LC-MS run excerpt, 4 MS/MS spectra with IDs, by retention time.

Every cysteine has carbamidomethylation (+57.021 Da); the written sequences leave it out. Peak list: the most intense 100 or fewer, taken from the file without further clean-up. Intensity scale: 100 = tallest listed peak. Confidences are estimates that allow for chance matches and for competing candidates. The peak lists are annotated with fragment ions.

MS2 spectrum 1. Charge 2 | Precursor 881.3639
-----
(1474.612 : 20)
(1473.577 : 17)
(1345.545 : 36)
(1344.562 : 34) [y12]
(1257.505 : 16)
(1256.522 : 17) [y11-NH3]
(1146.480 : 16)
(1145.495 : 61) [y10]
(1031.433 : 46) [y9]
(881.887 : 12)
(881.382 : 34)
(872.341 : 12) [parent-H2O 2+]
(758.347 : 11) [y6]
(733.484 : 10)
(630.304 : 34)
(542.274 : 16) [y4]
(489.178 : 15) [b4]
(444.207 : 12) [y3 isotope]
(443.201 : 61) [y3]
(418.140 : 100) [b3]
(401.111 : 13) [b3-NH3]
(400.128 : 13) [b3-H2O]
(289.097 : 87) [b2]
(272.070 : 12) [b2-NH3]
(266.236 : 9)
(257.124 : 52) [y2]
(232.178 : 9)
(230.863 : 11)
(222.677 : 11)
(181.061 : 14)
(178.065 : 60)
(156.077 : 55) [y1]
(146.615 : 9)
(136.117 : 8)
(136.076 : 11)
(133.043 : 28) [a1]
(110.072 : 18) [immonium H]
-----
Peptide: CQEAQNGSESEVWTH (99%)
Calculated mass: 1760.7060 Da
Intensity explained: 66%
Bonds covered: 10 of 14
Species: Homo sapiens

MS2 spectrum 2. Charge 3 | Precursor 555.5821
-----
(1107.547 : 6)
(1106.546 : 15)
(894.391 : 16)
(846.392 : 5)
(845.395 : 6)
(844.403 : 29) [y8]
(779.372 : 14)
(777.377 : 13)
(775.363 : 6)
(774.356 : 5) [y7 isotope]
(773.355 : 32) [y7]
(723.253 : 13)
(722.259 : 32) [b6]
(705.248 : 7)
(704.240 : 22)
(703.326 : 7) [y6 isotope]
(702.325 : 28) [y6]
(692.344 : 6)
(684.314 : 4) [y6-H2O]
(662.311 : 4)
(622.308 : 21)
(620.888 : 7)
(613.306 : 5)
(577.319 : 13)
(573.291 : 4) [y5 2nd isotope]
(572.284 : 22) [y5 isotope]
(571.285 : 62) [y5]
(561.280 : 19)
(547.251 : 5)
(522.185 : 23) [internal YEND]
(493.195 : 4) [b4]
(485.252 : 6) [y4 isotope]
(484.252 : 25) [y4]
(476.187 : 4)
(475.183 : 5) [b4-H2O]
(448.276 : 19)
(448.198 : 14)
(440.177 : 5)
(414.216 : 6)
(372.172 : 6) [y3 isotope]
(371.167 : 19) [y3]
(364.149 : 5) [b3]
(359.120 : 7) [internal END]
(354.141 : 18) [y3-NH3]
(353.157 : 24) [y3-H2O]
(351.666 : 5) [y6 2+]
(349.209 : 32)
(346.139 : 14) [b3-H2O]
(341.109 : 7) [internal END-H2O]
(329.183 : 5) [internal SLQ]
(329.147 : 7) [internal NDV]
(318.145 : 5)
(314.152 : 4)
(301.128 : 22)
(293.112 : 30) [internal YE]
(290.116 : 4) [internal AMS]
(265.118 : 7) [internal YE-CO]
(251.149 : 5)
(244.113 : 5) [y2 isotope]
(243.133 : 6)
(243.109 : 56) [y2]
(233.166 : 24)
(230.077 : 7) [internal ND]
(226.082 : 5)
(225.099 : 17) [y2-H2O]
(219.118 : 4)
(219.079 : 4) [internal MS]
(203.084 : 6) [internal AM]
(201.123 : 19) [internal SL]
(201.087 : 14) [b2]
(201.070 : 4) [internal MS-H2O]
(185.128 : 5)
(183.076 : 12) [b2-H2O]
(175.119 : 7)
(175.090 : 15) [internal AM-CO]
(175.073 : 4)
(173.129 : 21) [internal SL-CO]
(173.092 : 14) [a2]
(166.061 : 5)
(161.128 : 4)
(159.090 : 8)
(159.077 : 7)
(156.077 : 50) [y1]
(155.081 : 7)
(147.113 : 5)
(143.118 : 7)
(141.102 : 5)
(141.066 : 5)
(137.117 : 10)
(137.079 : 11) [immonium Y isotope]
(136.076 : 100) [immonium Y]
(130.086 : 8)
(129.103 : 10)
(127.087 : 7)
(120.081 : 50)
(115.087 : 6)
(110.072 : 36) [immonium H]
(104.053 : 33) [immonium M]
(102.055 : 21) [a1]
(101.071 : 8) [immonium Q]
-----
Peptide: EAYENDVAAMSLQSH (99%)
Calculated mass: 1663.7148 Da
Intensity explained: 64%
Bonds covered: 12 of 14
Species: Homo sapiens

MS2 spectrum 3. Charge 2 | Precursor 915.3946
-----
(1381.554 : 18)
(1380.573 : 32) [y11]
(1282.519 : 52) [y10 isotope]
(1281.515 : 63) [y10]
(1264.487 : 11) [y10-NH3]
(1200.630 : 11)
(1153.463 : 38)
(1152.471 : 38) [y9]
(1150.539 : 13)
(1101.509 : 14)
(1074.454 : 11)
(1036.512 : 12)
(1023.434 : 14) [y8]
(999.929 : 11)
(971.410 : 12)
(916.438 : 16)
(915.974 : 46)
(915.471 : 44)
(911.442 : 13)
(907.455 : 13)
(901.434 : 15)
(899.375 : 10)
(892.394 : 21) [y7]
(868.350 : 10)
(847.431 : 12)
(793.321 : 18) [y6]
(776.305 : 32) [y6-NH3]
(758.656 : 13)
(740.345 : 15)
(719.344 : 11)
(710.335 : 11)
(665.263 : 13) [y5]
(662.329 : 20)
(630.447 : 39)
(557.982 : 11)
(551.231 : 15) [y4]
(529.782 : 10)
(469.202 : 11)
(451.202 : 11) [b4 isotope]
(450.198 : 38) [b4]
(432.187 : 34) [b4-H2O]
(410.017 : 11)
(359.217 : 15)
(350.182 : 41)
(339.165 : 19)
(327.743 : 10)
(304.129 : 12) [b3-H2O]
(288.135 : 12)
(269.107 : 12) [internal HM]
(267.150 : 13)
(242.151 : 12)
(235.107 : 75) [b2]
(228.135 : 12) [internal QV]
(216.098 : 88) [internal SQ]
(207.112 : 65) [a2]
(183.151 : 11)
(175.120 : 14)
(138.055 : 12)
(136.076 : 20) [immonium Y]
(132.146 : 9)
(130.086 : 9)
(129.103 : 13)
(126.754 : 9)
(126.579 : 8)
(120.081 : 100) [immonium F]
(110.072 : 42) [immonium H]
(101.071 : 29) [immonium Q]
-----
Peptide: FSSQVEEMVQNHMTY (99%)
Calculated mass: 1828.7760 Da
Intensity explained: 56%
Bonds covered: 9 of 14
Species: Homo sapiens

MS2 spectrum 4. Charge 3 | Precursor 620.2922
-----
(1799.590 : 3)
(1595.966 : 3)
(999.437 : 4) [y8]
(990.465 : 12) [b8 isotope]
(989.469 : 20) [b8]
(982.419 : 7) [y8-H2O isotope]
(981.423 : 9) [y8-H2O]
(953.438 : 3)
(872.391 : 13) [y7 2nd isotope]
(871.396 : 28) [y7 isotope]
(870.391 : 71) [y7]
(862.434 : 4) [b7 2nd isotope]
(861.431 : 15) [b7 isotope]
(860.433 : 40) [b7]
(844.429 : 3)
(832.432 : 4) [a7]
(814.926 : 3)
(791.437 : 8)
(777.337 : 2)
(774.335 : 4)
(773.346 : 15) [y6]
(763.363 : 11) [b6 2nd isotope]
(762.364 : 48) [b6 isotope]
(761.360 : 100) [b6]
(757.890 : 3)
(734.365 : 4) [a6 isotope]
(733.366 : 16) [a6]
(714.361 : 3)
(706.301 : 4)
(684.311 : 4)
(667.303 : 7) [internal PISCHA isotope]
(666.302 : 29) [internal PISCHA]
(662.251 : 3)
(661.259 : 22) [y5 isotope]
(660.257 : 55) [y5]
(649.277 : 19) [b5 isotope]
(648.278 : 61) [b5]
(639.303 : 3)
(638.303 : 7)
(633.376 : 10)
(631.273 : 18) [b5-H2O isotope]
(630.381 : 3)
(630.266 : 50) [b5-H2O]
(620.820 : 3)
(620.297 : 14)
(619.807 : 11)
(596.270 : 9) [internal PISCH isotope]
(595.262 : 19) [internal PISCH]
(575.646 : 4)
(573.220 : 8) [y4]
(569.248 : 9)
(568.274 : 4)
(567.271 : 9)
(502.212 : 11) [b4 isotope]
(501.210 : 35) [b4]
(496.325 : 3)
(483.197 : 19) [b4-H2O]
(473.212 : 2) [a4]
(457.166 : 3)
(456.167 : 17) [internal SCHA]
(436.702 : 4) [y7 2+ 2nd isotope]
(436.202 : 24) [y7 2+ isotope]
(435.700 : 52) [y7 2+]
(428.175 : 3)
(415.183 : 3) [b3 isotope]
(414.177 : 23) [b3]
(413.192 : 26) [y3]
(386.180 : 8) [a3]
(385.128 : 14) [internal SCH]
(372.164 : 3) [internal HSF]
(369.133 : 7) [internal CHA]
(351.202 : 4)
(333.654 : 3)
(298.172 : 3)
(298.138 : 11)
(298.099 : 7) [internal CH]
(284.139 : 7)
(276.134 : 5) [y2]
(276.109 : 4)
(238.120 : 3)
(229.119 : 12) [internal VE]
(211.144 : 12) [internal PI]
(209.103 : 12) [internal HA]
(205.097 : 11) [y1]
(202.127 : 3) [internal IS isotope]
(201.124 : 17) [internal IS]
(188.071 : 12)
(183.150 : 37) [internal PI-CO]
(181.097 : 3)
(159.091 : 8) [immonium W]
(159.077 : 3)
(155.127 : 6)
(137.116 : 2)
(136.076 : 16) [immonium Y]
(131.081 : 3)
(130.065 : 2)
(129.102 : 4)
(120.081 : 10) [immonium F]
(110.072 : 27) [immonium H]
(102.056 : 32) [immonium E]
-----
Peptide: [Acetyl]-AYHSFLVEPISCHAW (99%)
Calculated mass: 1857.8508 Da
Intensity explained: 85%
Bonds covered: 12 of 14
Species: Homo sapiens

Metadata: Material from Homo sapiens was analysed. Ions fragmented via HCD.